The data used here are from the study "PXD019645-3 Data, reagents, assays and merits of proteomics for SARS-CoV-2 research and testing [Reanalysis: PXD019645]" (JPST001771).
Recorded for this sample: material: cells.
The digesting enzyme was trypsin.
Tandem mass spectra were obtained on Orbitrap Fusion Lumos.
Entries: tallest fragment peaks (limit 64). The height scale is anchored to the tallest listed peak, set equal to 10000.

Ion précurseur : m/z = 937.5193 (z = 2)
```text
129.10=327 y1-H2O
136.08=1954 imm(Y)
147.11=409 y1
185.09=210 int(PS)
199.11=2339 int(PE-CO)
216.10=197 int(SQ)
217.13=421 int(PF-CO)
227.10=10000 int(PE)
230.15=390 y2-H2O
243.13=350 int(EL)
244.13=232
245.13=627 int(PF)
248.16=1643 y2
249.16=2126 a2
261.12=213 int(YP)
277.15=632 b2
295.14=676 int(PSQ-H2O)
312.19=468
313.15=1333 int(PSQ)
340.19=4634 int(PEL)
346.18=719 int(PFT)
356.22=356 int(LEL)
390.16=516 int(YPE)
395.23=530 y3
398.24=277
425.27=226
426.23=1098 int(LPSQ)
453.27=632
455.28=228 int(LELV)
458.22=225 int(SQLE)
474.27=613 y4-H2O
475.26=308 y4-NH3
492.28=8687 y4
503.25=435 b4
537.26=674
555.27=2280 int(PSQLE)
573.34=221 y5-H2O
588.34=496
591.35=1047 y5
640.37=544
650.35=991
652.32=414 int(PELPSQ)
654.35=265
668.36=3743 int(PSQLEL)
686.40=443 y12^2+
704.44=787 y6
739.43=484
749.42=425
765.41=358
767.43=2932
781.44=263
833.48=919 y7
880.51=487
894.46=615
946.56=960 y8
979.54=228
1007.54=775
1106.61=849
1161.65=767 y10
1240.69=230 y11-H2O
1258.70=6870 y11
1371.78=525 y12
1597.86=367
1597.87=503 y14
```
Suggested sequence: LYPELPSQLELVPFTK, confident, 99%
Theoretical neutral mass: 1873.0237 Da
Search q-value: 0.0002
Residues whose order the peaks leave open: L1-Y2, P3-E4, S7-Q8